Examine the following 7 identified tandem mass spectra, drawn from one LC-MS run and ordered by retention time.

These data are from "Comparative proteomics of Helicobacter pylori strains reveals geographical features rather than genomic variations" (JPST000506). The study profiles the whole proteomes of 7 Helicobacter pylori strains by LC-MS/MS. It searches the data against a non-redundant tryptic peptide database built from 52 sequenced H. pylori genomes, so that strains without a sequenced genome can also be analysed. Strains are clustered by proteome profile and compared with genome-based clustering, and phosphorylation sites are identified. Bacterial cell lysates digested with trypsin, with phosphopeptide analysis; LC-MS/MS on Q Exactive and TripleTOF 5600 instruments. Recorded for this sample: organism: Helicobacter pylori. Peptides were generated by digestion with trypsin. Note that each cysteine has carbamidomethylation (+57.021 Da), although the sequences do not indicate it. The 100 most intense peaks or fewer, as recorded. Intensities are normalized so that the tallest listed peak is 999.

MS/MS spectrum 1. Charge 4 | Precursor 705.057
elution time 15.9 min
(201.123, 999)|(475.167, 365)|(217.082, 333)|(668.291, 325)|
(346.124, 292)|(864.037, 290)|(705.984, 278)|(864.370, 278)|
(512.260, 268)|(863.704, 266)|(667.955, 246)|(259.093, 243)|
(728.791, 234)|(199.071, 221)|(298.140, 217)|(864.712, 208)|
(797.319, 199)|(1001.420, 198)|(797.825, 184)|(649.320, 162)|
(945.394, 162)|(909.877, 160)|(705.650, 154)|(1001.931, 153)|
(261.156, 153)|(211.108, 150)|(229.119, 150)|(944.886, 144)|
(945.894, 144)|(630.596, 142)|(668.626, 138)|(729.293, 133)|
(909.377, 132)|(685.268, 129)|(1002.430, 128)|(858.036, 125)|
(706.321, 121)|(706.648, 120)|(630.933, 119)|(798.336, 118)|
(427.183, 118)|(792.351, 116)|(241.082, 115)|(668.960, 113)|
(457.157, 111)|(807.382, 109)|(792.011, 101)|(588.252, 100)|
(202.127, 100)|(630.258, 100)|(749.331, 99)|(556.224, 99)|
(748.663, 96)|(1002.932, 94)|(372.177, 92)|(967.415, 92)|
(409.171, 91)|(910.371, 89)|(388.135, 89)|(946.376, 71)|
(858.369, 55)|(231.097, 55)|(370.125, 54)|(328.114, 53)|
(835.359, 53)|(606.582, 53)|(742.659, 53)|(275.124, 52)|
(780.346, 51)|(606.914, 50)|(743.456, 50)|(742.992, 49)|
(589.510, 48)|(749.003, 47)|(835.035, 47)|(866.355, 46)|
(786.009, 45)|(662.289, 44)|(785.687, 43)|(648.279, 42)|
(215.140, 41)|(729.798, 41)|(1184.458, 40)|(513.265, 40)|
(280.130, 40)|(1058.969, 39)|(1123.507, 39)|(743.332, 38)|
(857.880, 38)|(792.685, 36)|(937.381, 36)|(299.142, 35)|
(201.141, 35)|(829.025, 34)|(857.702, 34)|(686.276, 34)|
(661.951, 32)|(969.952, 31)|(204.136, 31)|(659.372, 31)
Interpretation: EVSEEEILASHHSGGTGCCGAHGGHGGK (99%)
Elemental formula: C112H173N39O43S2; Intensity explained: 76%; Neutral mass: 2816.199 Da
Identified fragments: internal-SE-H2O = 199.071; a2 = 201.123; a2 iso1 = 202.127; y2 = 204.136; b2-H2O = 211.108; internal-SE = 217.082; b2 = 229.119; internal-EE-CO = 231.097; internal-EE-H2O = 241.082; internal-EE = 259.093; y3 = 261.156; internal-HH = 275.124; b3-H2O = 298.140; b3-H2O iso1 = 299.142; internal-SEE-H2O = 328.114; internal-SEE = 346.124; internal-EEE-H2O = 370.125; internal-EEI = 372.177; internal-EEE = 388.135; b4-H2O = 427.183; internal-SEEE = 475.167; y6 = 512.260; y6 iso1 = 513.265; b5-H2O = 556.224; y19^3 = 606.582; y19^3 iso1 = 606.914; y20^3 = 630.258; y20^3 iso1 = 630.596; y20^3 iso2 = 630.933; y7 = 649.320; y21^3 = 667.955; y21^3 iso1 = 668.291; y21^3 iso2 = 668.626; y21^3 iso3 = 668.960; y15^2 = 685.268; y16^2 = 728.791; y16^2 iso1 = 729.293; y16^2 iso2 = 729.798; y23^3 = 748.663; y23^3 iso1 = 749.003; y23^3 iso2 = 749.331; y17^2 = 797.319; y17^2 iso1 = 797.825; y26^3 = 863.704; y26^3 iso1 = 864.037; y26^3 iso2 = 864.370; y26^3 iso3 = 864.712; y19^2 = 909.377; y19^2 iso1 = 909.877; y19^2 iso2 = 910.371; y20^2 = 944.886; y20^2 iso1 = 945.394; y20^2 iso2 = 945.894; y21^2 = 1001.420; y21^2 iso1 = 1001.931; y21^2 iso2 = 1002.430; y21^2 iso3 = 1002.932

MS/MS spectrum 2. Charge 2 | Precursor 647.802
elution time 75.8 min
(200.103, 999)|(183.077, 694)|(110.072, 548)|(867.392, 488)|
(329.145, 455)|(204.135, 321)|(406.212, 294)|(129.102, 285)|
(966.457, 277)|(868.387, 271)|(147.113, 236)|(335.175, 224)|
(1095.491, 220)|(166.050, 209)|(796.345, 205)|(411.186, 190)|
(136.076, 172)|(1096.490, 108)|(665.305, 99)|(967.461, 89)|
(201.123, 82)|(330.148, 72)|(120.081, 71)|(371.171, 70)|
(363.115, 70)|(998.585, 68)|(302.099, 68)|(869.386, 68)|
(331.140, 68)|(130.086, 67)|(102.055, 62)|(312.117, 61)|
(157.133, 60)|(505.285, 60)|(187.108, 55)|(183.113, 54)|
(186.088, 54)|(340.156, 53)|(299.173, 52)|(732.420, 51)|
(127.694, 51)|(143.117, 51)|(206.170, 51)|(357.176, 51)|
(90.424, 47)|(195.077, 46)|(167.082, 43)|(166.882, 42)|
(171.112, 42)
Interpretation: AQEVAMCVAMGK (99%)
Elemental formula: C52H91N15O17S3; Intensity explained: 72%; Neutral mass: 1293.589 Da
Identified fragments: E immonium = 102.055; y1-H2O = 129.102; y1-NH3 = 130.086; internal-VA-CO = 143.117; y1 = 147.113; internal-VA = 171.112; b2-NH3 = 183.077; y2-NH3 = 187.108; b2 = 200.103; y2 = 204.135; b3-NH3 = 312.117; b3 = 329.145; b3 iso1 = 330.148; internal-CVA = 331.140; y3 = 335.175; internal-QEV = 357.176; internal-AMC = 363.115; y4 = 406.212; b4-NH3 = 411.186; y5 = 505.285; y6 = 665.305; y7 = 796.345; y8 = 867.392; y9 = 966.457; y9 iso1 = 967.461; y10 = 1095.491; y10 iso1 = 1096.490

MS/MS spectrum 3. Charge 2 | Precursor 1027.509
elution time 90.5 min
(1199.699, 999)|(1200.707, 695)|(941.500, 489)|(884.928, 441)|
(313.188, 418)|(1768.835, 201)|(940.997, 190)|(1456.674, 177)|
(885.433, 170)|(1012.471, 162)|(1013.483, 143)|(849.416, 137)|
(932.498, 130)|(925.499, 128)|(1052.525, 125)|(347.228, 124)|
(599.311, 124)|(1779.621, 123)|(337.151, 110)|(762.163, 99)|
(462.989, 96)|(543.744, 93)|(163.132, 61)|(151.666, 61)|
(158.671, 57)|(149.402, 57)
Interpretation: VSVPSKDDTIYSYHDSIK (90%)
Elemental formula: C91H140N22O32; Intensity explained: 37%; Neutral mass: 2053.003 Da
Identified fragments: internal-PSK = 313.188; y3 = 347.228; y5 = 599.311; y7 = 849.416; y15^2 = 884.928; y15^2 iso1 = 885.433; y8 = 1012.471; y8 iso1 = 1013.483; y12 = 1456.674; y15 = 1768.835

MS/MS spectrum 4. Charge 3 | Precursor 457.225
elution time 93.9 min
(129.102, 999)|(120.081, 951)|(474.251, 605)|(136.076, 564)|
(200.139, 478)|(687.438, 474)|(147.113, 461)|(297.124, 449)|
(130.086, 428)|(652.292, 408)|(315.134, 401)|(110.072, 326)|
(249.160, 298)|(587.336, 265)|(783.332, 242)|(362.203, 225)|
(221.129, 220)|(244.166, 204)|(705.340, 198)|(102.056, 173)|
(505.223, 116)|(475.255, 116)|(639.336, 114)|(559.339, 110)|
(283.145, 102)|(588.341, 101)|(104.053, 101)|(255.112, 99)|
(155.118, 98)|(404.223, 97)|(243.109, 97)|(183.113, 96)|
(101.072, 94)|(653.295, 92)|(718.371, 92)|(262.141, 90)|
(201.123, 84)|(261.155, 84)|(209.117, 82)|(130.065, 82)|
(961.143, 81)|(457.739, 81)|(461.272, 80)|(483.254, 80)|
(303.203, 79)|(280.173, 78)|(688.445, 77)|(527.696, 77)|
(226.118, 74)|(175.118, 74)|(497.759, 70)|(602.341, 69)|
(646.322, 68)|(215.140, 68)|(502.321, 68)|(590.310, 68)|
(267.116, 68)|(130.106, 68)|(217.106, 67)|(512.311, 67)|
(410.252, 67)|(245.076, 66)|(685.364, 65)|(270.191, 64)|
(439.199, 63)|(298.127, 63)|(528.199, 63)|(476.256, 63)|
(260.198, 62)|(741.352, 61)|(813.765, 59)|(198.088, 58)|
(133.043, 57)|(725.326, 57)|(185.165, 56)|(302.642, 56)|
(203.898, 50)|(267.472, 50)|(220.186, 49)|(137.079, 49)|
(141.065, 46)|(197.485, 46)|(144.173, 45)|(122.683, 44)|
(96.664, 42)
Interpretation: RIM[Oxidation]GLMFNEDK (99%)
Elemental formula: C58H96N16O18S2; Intensity explained: 43%; Neutral mass: 1368.653 Da
Identified fragments: E immonium = 102.056; M immonium = 104.053; F immonium = 120.081; y1-H2O = 129.102; y1-NH3 = 130.086; y1-H2O iso1 = 130.106; y1 = 147.113; b3^2 = 209.117; y2 = 262.141; b2 = 270.191; b4-CH4SO = 410.252; b4 = 474.251; b4 iso1 = 475.255; b4 iso2 = 476.256; y4 = 505.223; a5 = 559.339; b5 = 587.336; b5 iso1 = 588.341; y5 = 652.292; y5 iso1 = 653.295; b6 = 718.371; y6 = 783.332
Looks chimeric with: YFQNIDEVTNK, 3+, precursor 457.56. Ions: y2 = 261.155; y3 = 362.203; b3 = 439.199; y4 = 461.272; y5 = 590.310; y6 = 705.340

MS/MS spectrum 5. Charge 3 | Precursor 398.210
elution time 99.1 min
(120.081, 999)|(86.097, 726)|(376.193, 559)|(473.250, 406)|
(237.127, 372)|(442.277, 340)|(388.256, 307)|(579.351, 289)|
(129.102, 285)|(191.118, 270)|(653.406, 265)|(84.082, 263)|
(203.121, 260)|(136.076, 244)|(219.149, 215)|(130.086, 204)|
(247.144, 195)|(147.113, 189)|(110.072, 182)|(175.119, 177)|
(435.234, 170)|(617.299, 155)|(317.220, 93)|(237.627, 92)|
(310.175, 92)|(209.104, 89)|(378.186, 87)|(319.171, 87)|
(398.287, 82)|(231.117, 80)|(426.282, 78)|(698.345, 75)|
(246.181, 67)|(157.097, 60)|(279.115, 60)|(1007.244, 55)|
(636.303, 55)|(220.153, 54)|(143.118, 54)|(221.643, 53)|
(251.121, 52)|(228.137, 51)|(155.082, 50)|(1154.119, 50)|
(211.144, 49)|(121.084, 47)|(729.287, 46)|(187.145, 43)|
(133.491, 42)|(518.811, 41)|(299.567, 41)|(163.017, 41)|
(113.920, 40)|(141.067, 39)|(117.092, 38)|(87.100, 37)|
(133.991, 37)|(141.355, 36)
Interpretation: VFMVVGSPGGSR (99%)
Elemental formula: C52H85N15O15S; Intensity explained: 38%; Neutral mass: 1191.608 Da
Identified fragments: F immonium = 120.081; F immonium iso1 = 121.084; y1 = 175.119; a2 = 219.149; a2 iso1 = 220.153; y5^2 = 237.127; y5^2 iso1 = 237.627; b2 = 247.144; y3 = 319.171; y4 = 376.193; b3 = 378.186; y5 = 473.250; y7 = 617.299

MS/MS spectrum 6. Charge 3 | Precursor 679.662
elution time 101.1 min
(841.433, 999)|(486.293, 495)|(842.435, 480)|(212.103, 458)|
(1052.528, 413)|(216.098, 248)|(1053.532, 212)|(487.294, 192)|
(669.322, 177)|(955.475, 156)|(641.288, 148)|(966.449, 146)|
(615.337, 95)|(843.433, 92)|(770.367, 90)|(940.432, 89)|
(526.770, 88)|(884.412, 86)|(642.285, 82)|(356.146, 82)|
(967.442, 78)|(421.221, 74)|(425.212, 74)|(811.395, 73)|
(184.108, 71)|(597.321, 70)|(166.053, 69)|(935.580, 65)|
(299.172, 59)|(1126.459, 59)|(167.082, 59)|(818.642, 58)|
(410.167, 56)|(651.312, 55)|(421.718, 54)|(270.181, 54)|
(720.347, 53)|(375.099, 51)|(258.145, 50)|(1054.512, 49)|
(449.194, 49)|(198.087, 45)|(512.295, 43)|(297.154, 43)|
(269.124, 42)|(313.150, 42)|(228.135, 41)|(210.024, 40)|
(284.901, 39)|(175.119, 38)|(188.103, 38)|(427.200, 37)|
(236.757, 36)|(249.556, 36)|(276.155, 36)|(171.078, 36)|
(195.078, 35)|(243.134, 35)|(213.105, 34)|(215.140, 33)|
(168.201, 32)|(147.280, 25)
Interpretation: TNPNGASLETPNPEEPLEK (99%)
Elemental formula: C86H137N23O34; Intensity explained: 70%; Neutral mass: 2035.964 Da
Identified fragments: internal-NP-CO = 184.108; a2 = 188.103; b2-H2O = 198.087; internal-NP = 212.103; internal-NP iso1 = 213.105; internal-LE-CO = 215.140; b2 = 216.098; internal-LE = 243.134; y2-H2O = 258.145; internal-PNG = 269.124; y2 = 276.155; b3 = 313.150; internal-PEE = 356.146; b4-NH3 = 410.167; y7^2 = 421.221; y7^2 iso1 = 421.718; b4 = 427.200; y4 = 486.293; y4 iso1 = 487.294; y9^2 = 526.770; y5-H2O = 597.321; y5 = 615.337; y7 = 841.433; y7 iso1 = 842.435; y7 iso2 = 843.433; b9 = 884.412; y8 = 955.475; y9 = 1052.528; y9 iso1 = 1053.532

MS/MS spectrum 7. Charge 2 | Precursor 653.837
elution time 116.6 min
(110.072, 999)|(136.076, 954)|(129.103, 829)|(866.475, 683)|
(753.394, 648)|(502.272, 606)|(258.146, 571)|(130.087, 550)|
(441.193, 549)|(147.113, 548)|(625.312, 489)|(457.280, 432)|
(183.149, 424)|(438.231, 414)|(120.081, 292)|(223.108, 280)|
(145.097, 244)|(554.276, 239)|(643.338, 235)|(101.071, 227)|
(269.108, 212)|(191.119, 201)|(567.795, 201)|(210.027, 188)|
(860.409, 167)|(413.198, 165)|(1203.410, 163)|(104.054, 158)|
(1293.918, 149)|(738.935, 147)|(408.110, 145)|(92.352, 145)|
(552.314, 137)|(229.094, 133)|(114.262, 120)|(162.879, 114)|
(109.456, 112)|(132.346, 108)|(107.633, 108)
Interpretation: TAMHLAMLYQK (99%)
Elemental formula: C58H95N15O15S2; Intensity explained: 71%; Neutral mass: 1305.659 Da
Identified fragments: Q immonium = 101.071; M immonium = 104.054; H immonium = 110.072; y1-H2O = 129.103; y1-NH3 = 130.087; Y immonium = 136.076; a2 = 145.097; y1 = 147.113; y2-NH3 = 258.146; internal-MH = 269.108; a4 = 413.198; y3 = 438.231; b4 = 441.193; y8^2 = 502.272; b5 = 554.276; y9^2 = 567.795; b6 = 625.312; y6 = 753.394; y7 = 866.475